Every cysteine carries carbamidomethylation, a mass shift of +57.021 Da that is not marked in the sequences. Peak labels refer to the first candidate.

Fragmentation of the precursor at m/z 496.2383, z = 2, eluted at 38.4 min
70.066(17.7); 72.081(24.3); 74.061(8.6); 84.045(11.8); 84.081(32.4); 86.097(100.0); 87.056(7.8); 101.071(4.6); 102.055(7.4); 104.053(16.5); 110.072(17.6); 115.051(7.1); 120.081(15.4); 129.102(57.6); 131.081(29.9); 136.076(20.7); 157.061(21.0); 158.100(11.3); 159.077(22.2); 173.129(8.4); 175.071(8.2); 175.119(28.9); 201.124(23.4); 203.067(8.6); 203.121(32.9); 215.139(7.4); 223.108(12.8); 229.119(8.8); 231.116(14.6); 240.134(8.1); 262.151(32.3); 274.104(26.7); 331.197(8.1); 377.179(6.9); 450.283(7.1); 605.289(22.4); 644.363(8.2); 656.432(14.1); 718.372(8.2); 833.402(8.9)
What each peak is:
| m/z | ion |
|---|---|
| 86.10 | L/I immonium |
| 262.15 | y2+ |
| 131.08 | a2+ |
| 175.12 | y1+ |
| 274.10 | b3+ |
| 605.29 | y5+ |
| 159.08 | b2+ |
| 833.40 | y7+ |
| 718.37 | y6+ |
| 377.18 | y3+ |
Leading candidate: SADILDDSR
Est. probability: 99%
Other candidates: n/a
Mass error: +0.2 ppm | Share of listed intensity explained: 39% | Bond coverage: 6 of 8 | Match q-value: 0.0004 | Protein match: Dihydropyrimidine dehydrogenase [NADP(+)] (DPMN_064055, A0A9D4CCY5) | Residues: 896-904 | Species: Dreissena polymorpha

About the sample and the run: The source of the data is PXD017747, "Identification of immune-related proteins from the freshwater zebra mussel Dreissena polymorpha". Material from Dreissena polymorpha was analysed. The protein sample was treated with trypsin for digestion. Instrument for these spectra: Q Exactive HF.